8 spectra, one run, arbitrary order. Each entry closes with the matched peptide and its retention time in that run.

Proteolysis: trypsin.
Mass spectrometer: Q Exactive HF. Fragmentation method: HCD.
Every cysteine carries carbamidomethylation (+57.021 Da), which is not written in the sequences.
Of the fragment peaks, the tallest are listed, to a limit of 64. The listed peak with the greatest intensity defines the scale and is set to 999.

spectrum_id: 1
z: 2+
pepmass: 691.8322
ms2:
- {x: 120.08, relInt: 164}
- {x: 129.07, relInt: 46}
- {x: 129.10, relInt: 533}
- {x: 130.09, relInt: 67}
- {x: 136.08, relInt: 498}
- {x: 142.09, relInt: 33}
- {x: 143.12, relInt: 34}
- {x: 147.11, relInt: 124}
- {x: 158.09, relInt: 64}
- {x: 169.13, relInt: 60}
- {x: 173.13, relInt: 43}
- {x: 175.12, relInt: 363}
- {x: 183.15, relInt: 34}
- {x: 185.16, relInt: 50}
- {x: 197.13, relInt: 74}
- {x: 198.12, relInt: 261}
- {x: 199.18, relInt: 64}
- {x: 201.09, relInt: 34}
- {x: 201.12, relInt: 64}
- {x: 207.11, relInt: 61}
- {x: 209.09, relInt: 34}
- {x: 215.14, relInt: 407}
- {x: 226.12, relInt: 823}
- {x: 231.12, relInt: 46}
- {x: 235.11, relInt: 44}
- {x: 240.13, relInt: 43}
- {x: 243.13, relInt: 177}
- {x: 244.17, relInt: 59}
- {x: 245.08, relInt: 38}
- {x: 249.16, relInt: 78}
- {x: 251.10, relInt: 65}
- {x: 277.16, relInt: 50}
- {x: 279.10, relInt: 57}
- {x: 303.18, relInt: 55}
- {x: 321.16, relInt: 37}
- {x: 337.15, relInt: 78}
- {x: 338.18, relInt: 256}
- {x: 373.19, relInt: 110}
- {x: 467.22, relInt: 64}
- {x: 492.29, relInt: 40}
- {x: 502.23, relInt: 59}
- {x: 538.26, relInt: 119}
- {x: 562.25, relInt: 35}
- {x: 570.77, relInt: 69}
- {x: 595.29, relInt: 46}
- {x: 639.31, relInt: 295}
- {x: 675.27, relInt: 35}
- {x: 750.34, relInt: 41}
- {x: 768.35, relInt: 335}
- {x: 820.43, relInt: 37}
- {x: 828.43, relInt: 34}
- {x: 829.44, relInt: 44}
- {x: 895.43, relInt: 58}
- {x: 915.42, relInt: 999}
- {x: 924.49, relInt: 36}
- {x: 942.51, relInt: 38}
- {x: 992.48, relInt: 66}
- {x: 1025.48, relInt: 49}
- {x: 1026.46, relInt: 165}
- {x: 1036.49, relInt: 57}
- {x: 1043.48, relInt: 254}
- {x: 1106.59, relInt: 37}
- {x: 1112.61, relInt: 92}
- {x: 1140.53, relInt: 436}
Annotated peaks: y1 (175.12), y2 (338.18), y3 (467.22), y4 (538.26), y5 (639.31), y6 (768.35), y7 (915.42), y8 (1043.48), y9 (1140.53), y9 2+ (570.77), b2 (243.13), y1-NH3 (158.09), y2-NH3 (321.16), y6-H2O (750.34), y8-H2O (1025.48), y8-NH3 (1026.46), y9-NH3 2+ (562.25), a2 (215.14), PQ-CO internal (198.12), AE internal (201.09), PQ internal (226.12), PQF internal (373.19), EPQF internal (502.23), immonium F (120.08), immonium Y (136.08)
Ranked matches:
  LEPQFETAEYR	99%
Retention time: 25.0 min

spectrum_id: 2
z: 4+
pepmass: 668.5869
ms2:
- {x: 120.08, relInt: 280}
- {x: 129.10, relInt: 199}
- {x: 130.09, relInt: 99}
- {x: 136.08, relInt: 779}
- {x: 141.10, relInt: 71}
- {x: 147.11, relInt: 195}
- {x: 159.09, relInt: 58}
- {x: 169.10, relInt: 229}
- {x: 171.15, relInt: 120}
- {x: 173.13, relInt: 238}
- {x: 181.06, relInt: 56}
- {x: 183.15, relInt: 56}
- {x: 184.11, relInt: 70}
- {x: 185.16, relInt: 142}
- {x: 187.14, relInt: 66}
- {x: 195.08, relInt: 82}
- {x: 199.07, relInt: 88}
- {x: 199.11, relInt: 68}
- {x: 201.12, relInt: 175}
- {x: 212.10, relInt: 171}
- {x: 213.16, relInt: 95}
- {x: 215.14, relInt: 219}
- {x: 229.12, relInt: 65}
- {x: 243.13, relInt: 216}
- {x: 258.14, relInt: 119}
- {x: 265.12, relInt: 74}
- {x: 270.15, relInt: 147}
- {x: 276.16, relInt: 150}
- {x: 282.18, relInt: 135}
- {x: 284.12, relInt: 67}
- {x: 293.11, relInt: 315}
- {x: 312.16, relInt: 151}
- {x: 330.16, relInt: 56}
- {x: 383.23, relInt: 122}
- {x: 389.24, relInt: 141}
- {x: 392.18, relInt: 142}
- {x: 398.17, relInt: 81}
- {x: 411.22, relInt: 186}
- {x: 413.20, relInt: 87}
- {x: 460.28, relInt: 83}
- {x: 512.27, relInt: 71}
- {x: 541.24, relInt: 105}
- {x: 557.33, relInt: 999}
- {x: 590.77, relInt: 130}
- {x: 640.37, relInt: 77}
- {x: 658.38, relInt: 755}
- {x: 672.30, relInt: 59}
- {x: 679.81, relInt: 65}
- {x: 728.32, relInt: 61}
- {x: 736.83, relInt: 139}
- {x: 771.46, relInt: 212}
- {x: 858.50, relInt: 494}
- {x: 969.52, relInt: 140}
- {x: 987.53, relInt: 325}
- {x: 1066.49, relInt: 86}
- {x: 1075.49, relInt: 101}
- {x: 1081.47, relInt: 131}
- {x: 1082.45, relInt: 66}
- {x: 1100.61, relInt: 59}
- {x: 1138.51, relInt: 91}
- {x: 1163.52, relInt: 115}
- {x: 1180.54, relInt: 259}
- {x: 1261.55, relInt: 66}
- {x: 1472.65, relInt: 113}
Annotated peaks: y1 (147.11), y2 (276.16), y3 (389.24), y4 (460.28), y5 (557.33), y6 (658.38), y7 (771.46), y8 (858.50), y9 (987.53), y10 (1100.61), b2 (212.10), b4 (398.17), b10 (1081.47), b10 2+ (541.24), b11 (1180.54), b11 2+ (590.77), b12 2+ (672.30), b13 (1472.65), b13 2+ (736.83), y1-H2O (129.10), y1-NH3 (130.09), y2-H2O (258.14), y6-H2O (640.37), y9-H2O (969.52), b2-NH3 (195.08), b11-NH3 (1163.52), a2 (184.11), PA-CO internal (141.10), PA internal (169.10), SI-CO internal (173.13), VL-CO internal (185.16), IT-CO internal (187.14), TP internal (199.11), SI internal (201.12), VL internal (213.16), IT internal (215.14), EV internal (229.12), LE internal (243.13), YE-CO internal (265.12), TPA internal (270.15), PAI internal (282.18), PGE internal (284.12), YE internal (293.11), LES-H2O internal (312.16), LES internal (330.16), ITPA internal (383.23), VYE internal (392.18), PAIE internal (411.22), immonium F (120.08), immonium Y (136.08)
Ranked matches:
  NPGEAEFHQAVYEVLESITPAIEK	99%
Retention time: 48.2 min

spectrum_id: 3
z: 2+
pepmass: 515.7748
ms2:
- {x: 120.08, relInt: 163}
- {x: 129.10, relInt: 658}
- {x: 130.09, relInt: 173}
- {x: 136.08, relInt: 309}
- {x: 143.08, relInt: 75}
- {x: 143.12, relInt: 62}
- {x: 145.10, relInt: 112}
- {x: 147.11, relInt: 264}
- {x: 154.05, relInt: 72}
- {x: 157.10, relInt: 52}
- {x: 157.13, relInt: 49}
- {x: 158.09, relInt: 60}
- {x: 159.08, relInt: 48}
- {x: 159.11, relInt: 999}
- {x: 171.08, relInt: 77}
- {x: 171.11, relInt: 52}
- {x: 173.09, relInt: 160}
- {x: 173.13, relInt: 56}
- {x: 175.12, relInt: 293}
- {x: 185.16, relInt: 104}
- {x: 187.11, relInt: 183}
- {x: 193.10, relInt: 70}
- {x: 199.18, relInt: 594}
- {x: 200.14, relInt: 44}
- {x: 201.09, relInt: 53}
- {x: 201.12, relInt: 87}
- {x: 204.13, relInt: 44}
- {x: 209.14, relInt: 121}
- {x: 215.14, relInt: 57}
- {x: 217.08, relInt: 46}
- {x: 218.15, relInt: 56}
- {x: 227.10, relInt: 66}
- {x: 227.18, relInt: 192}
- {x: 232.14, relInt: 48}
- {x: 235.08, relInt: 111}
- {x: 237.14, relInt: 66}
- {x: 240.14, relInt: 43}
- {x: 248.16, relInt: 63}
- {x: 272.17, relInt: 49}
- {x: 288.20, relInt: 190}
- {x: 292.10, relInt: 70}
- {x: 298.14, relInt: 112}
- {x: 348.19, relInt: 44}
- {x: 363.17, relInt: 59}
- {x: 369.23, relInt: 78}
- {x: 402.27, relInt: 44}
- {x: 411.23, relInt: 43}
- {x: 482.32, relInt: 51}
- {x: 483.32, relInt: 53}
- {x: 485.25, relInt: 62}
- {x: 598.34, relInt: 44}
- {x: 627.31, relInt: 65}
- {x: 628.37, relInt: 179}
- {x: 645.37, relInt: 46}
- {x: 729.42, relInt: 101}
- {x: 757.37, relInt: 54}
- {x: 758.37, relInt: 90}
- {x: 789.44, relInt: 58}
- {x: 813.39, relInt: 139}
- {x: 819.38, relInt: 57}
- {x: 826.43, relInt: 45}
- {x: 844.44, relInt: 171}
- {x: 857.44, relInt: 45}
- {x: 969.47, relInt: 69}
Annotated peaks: y1 (147.11), y2 (218.15), y4 (402.27), y6 (628.37), y7 (729.42), y8 (844.44), b2 (187.11), y1-H2O (129.10), y1-NH3 (130.09), y2-H2O (200.14), y2-NH3 (201.12), y8-H2O (826.43), a2 (159.11), PEA internal (298.14), PEAL internal (411.23)
Ranked matches:
  SVDTPEALAK	99%
Retention time: 18.5 min

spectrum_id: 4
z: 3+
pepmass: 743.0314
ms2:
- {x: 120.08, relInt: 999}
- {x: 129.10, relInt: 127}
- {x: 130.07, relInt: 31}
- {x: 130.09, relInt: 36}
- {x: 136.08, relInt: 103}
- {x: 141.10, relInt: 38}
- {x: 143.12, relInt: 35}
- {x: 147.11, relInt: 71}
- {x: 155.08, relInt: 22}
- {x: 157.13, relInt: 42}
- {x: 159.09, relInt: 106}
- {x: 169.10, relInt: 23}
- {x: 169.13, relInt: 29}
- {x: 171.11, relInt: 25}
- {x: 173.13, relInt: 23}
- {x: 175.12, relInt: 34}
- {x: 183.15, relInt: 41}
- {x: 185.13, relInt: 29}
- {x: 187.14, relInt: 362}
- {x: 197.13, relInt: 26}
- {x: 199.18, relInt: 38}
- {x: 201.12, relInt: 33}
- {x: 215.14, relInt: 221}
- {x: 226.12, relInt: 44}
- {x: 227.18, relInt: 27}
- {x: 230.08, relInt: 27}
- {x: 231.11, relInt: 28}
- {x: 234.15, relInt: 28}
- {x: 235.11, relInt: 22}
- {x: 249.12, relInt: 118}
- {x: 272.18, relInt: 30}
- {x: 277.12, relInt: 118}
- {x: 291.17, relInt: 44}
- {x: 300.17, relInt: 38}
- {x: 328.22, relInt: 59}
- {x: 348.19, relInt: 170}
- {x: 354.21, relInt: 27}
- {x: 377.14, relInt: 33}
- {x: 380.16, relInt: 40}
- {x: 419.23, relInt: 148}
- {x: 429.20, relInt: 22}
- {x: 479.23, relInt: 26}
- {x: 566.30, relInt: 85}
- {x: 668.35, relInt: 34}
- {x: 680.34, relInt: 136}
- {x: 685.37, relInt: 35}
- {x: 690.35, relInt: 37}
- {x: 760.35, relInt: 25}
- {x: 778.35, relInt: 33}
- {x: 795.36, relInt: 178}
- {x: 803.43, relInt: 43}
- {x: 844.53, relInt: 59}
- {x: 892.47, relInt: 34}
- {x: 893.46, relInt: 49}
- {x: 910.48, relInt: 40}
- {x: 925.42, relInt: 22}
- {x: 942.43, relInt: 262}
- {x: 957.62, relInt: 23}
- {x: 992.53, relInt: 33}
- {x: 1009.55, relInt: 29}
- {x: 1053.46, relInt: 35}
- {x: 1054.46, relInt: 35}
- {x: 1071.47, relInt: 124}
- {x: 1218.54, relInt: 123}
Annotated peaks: y1 (147.11), y2 (234.15), y3 (291.17), y4 (348.19), y5 (419.23), y6 (566.30), y7 (680.34), y8 (795.36), y9 (942.43), y10 (1071.47), y11 (1218.54), b2 (215.14), b3 (328.22), b6 (685.37), b9 (910.48), b10 (1009.55), y1-H2O (129.10), y1-NH3 (130.09), y10-H2O (1053.46), b2-H2O (197.13), b9-H2O (892.47), b9-NH3 (893.46), b10-NH3 (992.53), a2 (187.14), PA-CO internal (141.10), GP internal (155.08), PA internal (169.10), IL-CO internal (199.18), GPA internal (226.12), IL internal (227.18), DN internal (230.08), FE-CO internal (249.12), FE internal (277.12), immonium F (120.08), immonium W (159.09), y10-H2O isotope (1054.46)
Ranked matches:
  TILWNGPAGVFEFDNFAGGSK	99%
Retention time: 46.0 min

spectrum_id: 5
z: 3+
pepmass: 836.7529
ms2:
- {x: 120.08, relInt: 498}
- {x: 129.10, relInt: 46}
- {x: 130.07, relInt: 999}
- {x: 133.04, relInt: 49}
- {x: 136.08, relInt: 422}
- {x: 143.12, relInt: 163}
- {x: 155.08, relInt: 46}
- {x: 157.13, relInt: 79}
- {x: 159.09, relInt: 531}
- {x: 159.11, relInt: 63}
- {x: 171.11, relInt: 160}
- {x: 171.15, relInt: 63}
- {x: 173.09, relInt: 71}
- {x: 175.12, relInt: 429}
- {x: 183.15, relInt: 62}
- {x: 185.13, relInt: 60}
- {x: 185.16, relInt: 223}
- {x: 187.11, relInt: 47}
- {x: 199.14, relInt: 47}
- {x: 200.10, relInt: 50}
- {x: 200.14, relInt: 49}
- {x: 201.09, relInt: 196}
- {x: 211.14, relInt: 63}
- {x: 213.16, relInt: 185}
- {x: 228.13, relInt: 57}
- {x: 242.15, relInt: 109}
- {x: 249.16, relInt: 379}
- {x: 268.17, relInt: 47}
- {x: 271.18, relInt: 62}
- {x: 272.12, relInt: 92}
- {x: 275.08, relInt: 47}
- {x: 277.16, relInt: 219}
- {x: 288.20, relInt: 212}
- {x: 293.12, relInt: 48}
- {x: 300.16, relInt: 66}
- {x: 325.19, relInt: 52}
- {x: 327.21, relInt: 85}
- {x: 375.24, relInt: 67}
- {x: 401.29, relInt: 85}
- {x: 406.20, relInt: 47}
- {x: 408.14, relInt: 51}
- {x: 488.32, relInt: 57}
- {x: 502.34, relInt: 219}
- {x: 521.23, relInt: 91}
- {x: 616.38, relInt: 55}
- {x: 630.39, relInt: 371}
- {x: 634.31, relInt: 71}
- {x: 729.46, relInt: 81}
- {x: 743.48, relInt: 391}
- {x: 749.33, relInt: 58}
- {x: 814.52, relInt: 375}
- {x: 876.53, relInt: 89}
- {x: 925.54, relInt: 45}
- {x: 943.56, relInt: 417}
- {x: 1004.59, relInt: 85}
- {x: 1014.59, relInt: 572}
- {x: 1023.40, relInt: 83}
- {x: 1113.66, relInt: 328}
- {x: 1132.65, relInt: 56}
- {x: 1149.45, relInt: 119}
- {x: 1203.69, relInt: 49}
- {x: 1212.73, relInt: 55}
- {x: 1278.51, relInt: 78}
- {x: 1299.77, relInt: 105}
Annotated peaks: y1 (175.12), y2 (288.20), y3 (401.29), y4 (502.34), y5 (630.39), y6 (743.48), y7 (814.52), y8 (943.56), y9 (1014.59), y10 (1113.66), y11 (1212.73), y12 (1299.77), b2 (277.16), b3 (406.20), b4 (521.23), b5 (634.31), b6 (749.33), b8 (1023.40), y2-NH3 (271.18), y8-H2O (925.54), b10-H2O (1278.51), a2 (249.16), VA-CO internal (143.12), AI-CO internal (157.13), SV-CO internal (159.11), VA internal (171.11), VV-CO internal (171.15), AE-CO internal (173.09), AI internal (185.13), SV internal (187.11), VV internal (199.14), AE internal (201.09), IQ internal (242.15), AEA internal (272.12), NC internal (275.08), YE internal (293.12), VAE internal (300.16), YED internal (408.14), immonium C(cam) (133.04), immonium Y (136.08), immonium W (159.09)
Ranked matches:
  IYEDLDNCWSVVAEAIQTILR	99%
Likely interfering peptide: VLFDTTVGPLLFAQQFLQLSIR (3+, m/z 836.14): b2 (213.16), y3 (375.24), y4 (488.32), y5 (616.38), y6 (729.46), y7 (876.53), y8 (1004.59), y9 (1132.65), y10 (1203.69)
Retention time: 53.4 min

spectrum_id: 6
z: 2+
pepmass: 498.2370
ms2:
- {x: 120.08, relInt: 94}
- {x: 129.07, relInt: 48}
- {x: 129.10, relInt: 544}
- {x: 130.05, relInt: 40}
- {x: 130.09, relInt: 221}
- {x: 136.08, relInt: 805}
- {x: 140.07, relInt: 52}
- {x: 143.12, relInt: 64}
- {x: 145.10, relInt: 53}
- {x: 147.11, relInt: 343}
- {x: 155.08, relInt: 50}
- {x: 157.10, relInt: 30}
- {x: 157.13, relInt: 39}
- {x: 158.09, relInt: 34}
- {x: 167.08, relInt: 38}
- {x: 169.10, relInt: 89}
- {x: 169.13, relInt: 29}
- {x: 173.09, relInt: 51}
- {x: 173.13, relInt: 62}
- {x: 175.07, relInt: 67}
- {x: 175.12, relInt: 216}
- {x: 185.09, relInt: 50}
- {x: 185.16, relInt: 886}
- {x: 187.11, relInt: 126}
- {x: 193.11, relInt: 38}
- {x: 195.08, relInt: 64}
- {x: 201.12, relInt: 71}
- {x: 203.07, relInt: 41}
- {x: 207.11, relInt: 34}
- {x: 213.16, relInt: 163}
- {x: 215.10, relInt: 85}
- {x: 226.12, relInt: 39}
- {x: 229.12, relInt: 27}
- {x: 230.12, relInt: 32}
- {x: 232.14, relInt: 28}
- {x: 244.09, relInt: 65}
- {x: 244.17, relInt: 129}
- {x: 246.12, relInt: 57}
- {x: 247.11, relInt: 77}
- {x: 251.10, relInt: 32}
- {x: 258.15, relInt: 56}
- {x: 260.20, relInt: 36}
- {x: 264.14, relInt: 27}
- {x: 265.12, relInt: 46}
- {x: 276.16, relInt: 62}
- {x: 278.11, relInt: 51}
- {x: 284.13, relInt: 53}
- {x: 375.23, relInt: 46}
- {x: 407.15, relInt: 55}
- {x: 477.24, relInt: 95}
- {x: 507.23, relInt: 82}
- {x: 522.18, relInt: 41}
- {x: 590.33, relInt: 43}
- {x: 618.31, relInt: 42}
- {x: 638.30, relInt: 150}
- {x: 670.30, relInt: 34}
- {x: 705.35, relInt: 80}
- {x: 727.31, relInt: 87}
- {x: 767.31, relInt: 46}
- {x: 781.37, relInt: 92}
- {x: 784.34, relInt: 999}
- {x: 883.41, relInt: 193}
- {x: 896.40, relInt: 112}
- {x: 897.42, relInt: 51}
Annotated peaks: y1 (147.11), y2 (276.16), y3 (375.23), y5 (618.31), y6 (781.37), y7 (896.40), b2 (215.10), y1-H2O (129.10), y1-NH3 (130.09), y2-H2O (258.15), a2 (187.11), YNE internal (407.15), DYNE internal (522.18), immonium Y (136.08)
Ranked matches:
  VDYNEVEK	99%
Retention time: 15.1 min

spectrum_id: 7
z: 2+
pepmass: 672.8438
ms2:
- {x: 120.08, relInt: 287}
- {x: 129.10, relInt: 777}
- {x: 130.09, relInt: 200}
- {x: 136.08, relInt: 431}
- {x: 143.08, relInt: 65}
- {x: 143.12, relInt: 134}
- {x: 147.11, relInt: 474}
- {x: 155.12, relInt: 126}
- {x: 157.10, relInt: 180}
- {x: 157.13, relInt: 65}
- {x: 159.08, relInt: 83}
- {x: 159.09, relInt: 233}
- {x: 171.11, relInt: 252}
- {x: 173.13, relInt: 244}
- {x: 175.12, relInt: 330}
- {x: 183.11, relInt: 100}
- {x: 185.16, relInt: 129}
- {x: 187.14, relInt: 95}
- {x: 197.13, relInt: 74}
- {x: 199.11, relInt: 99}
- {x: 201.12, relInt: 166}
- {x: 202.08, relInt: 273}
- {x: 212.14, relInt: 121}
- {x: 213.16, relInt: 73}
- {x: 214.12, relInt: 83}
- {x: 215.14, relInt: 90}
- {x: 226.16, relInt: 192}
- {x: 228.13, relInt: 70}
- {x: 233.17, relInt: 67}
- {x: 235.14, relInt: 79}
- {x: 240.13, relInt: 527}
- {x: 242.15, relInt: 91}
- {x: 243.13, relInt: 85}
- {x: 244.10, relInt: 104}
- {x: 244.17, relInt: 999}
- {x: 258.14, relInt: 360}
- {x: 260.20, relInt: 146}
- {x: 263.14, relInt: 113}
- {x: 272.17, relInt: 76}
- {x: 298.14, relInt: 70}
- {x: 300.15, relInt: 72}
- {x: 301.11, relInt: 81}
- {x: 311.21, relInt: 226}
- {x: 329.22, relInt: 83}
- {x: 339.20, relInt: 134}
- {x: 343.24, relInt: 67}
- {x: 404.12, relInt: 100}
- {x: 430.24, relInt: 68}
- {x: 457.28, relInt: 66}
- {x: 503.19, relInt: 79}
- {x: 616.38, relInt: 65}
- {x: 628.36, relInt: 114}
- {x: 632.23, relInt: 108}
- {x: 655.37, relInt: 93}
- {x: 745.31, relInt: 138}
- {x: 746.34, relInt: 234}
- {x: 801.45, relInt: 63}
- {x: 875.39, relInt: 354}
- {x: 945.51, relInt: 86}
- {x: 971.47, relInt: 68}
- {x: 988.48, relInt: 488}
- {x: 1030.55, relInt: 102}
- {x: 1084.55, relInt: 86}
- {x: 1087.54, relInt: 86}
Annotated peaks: y1 (147.11), y2 (244.17), y3 (343.24), y4 (457.28), y6 (746.34), y7 (875.39), y8 (988.48), y9 (1087.54), b2 (157.10), b3 (258.14), y1-NH3 (130.09), y2-H2O (226.16), b3-H2O (240.13), b4-H2O (339.20), a2 (129.10), GT internal (159.08), TV-CO internal (173.13), TV-H2O internal (183.11), VL-CO internal (185.16), VP internal (197.13), TV internal (201.12), VL internal (213.16), NV internal (214.12), LE-CO internal (215.14), LE internal (243.13), CEN internal (404.12), CENV internal (503.19)
Ranked matches:
  VGTVLECENVPK	99%
Retention time: 22.1 min

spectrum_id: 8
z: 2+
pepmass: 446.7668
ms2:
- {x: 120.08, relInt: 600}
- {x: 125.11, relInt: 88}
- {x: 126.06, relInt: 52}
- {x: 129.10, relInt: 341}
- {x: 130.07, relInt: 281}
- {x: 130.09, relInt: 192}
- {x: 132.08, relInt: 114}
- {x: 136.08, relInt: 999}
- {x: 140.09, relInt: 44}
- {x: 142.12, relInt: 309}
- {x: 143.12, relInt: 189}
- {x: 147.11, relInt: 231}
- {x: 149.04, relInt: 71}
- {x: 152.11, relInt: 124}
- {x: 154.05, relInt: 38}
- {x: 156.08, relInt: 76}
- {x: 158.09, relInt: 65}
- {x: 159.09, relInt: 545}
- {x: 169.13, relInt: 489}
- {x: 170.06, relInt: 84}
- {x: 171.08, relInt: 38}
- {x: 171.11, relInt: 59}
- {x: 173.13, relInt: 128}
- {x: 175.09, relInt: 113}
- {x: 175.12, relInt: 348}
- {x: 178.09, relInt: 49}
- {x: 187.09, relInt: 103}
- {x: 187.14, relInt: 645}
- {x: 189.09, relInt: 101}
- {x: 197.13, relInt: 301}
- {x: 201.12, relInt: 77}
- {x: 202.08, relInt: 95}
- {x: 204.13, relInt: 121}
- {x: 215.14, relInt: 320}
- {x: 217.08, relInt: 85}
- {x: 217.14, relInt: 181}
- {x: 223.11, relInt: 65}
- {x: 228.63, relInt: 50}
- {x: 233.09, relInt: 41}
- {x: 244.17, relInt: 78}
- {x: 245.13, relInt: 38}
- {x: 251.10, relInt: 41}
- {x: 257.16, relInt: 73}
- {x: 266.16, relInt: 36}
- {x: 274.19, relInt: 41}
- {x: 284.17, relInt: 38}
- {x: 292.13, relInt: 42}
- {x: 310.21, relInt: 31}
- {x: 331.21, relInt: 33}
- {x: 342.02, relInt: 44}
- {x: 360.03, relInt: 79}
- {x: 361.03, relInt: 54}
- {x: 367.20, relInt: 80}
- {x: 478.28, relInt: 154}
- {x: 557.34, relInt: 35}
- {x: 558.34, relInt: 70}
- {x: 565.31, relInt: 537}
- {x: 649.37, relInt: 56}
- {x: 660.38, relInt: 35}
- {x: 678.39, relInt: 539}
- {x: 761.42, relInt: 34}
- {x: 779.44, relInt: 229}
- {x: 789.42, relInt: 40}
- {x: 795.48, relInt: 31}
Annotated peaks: y1 (175.12), y2 (274.19), y4 (478.28), y5 (565.31), y6 (678.39), y7 (779.44), b2 (215.14), y1-NH3 (158.09), y2-NH3 (257.16), y6-H2O (660.38), y7-H2O (761.42), b2-H2O (197.13), b3-H2O (310.21), a2 (187.14), SGF internal (292.13), immonium F (120.08)
Ranked matches:
  LTISGFVR	99%
Retention time: 31.3 min